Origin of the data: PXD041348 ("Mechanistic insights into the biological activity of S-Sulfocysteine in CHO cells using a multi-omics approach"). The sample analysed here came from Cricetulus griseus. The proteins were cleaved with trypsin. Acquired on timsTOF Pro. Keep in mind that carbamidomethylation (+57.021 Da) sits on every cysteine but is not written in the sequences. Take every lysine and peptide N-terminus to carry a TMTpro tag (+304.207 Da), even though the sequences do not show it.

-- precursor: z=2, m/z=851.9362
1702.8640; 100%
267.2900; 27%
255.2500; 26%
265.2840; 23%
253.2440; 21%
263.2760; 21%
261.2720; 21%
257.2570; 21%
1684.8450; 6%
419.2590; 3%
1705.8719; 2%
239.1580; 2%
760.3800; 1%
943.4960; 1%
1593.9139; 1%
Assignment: NPEDCAGFGK - possible, 60%
Neutral mass: 1701.858 Da
Peak labels: 419.2590 (b1) | 760.3800 (b4) | 943.4960 (y6) | 1702.8640 (precursor)